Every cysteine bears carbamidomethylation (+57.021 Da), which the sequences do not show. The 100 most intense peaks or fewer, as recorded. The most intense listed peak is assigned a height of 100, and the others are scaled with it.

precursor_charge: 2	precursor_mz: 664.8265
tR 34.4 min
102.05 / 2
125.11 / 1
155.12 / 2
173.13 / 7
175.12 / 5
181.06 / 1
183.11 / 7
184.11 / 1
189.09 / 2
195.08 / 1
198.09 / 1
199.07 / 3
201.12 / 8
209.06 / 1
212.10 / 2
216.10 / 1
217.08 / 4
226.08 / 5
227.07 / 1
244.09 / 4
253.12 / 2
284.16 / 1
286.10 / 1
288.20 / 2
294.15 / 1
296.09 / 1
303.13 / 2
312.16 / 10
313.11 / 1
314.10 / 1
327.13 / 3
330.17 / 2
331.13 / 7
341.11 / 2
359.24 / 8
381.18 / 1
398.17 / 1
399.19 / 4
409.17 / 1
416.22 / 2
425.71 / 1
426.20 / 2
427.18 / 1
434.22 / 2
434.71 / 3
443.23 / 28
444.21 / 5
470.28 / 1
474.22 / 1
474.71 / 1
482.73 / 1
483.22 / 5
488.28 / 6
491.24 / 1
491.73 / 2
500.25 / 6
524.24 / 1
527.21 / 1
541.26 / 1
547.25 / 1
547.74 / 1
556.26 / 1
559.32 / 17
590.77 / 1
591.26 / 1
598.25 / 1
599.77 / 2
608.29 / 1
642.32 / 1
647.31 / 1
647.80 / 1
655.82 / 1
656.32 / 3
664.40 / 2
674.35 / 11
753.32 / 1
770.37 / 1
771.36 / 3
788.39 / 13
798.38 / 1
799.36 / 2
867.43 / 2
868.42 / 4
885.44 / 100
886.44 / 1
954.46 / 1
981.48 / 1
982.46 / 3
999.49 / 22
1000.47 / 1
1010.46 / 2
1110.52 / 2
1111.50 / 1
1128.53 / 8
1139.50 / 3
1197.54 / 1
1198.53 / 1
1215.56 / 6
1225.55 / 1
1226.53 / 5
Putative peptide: LSENPNDAEALR, 0.99
Modifications: none | Molecular formula: C54H89N17O22 | Matched intensity: 87% | Bonds covered: 11 of 11 | Source protein: Chloroplast lumen common family protein (KIW84_031785, A0A9D5B0S9) | Species: Pisum sativum | Measured neutral mass: 1327.638 Da | Stretches of unproven order: none
Fragment matches:
ion	m/z
imm E	102.05
a2	173.13
y1	175.12
b2-H2O	183.11
int. NP-CO	184.11
int. SE-CO	189.09
int. SE-H2O	199.07
b2	201.12
int. NP	212.10
int. EN-CO	216.10
int. SE	217.08
int. EN-H2O	226.08
int. EN	244.09
y2	288.20
b3-H2O	312.16
int. SEN-H2O	313.11
int. PND	327.13
b3	330.17
int. SEN	331.13
y3	359.24
int. PNDA	398.17
a4	416.22
b4-H2O	426.20
b4-NH3	427.18
y8-H2O++	434.22
y8-NH3++	434.71
y8++	443.23
b4	444.21
y4-H2O	470.28
y4	488.28
y9-H2O++	491.24
y9-NH3++	491.73
y9++	500.25
b5-NH3	524.24
int. PNDAE	527.21
b5	541.26
y10-NH3++	556.26
y5	559.32
int. PNDAEA	598.25
y11-NH3++	599.77
y11++	608.29
precursor-H2O++	655.82
precursor-NH3++	656.32
y6	674.35
y7-NH3	771.36
y7	788.39
y8-H2O	867.43
y8-NH3	868.42
y8	885.44
y8 isotope	886.44
y9-H2O	981.48
y9-NH3	982.46
y9	999.49
y10-H2O	1110.52
y10-NH3	1111.50
y10	1128.53
y11-H2O	1197.54
y11	1215.56

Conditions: The sample material stems from Lathyrus oleraceus. The protein sample was treated with trypsin for digestion. Spectra were acquired on Orbitrap Eclipse.